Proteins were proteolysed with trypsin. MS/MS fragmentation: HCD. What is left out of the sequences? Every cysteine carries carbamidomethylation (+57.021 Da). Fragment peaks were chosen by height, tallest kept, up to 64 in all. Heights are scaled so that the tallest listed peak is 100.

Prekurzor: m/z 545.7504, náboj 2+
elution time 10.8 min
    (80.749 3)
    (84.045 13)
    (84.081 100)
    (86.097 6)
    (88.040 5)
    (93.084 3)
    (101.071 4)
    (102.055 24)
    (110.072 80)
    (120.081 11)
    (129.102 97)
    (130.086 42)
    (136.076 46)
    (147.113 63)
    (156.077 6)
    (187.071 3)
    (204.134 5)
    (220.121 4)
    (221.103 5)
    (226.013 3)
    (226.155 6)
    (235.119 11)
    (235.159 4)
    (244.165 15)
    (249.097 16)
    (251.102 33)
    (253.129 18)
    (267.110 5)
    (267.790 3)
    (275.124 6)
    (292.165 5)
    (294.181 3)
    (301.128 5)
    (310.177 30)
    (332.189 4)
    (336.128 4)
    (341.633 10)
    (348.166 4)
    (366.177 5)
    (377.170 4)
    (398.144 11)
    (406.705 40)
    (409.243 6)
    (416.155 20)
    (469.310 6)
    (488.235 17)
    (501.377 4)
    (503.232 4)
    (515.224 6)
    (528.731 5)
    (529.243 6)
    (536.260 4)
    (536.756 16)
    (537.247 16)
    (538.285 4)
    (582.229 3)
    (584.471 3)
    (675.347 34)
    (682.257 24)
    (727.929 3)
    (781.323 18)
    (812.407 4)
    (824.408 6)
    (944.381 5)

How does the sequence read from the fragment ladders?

The precursor at m/z 545.7504, charge 2+, has a neutral mass of 1089.486 Da.

Starting from water plus a proton (19.018), the y series reads from the C-terminus:
y1 147.113: +128.095 = K
y2 310.177: +163.064 = Y
y3 409.243: +99.066 = V
y4 538.285: +129.042 = E
y5 675.347: +137.062 = H
y6 812.407: +137.060 = H
The last y ion falls 278.09 short of MH+, which corresponds to a gap that fits D + Y, or M + M(+15.99) (order open)

b ladder as read from the N-terminus, with a proton (1.007) as the base:
b 416.155: +415.148 = an open gap
b 682.257: +266.102 = a gap that fits E + H (order open)
b 781.323: +99.066 = V
b 944.381: +163.058 = Y
From the last b ion to the whole peptide (MH+ - H2O): 128.10 = K

Result: (278.09 Da)HHEVYK, incomplete where a mass is shown.

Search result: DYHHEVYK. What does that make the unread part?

The gap of 278.09 is DY, calculated 278.090.
The whole peptide comes to 1089.488 Da, against 1089.486 measured.

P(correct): 99%
Assignments:
m/z 147.11: y1 +K
m/z 310.18: y2 +Y
m/z 409.24: y3 +V
m/z 538.29: y4 +E
m/z 675.35: y5 +H
m/z 812.41: y6 +H
m/z 406.71: y6²⁺
m/z 488.24: y7²⁺ +Y
m/z 416.16: b3 +DYH
m/z 682.26: b5 +HE
m/z 341.63: b5²⁺
m/z 781.32: b6 +V
m/z 944.38: b7 +Y
m/z 129.10: y1-H2O
m/z 130.09: y1-NH3
m/z 292.17: y2-H2O
m/z 398.14: b3-H2O
m/z 88.04: a1
m/z 251.10: a2
m/z 249.10: int HE-H2O
m/z 267.11: int HE
m/z 275.12: int HH
m/z 301.13: int YH
m/z 348.17: int HEV-H2O
m/z 366.18: int HEV
m/z 503.23: int HHEV
m/z 529.24: int HEVY
m/z 84.05: immonium E-H2O
m/z 84.08: immonium K-NH3
m/z 102.06: immonium E
m/z 110.07: immonium H
m/z 136.08: immonium Y